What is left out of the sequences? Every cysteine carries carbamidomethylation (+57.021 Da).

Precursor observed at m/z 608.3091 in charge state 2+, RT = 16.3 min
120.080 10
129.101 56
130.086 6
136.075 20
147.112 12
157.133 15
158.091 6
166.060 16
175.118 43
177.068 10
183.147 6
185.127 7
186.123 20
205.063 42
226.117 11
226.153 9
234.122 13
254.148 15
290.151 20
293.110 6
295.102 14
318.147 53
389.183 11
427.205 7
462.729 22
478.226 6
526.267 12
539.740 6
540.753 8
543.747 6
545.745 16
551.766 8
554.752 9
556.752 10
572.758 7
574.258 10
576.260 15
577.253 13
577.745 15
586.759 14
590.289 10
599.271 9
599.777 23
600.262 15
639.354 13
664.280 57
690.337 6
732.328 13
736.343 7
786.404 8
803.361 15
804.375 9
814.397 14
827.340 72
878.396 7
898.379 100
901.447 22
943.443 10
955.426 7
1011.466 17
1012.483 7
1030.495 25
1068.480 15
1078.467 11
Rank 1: GKEDFIVHDR (0.99)
PTMs: none
Theoretical neutral mass: 1214.6044 Da
Precursor error: -0.6 ppm
Share of listed intensity explained: 19%
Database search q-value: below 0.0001
Organism: Caenorhabditis elegans
Measured neutral mass: 1214.604 Da
Stretches of unproven order: G1-K2, D4-F5
Peak labels: 120.08: immonium F, 158.09: y1-NH3, 175.12: y1, 186.12: b2, 290.15: y2, 427.21: y3, 526.27: y4, 577.25: b5, 639.35: y5, 690.34: b6, 901.45: y7, 1012.48: y8-H2O, 1030.50: y8

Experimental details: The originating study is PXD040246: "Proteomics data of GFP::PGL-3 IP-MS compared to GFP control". Organism(s): Caenorhabditis elegans. Experimental condition: material: embryos; treatment: heat stress (26 °C); extract: GFP-Trap immunoprecipitation. Digestion enzyme: trypsin. Measured on Orbitrap Exploris 480 (HCD).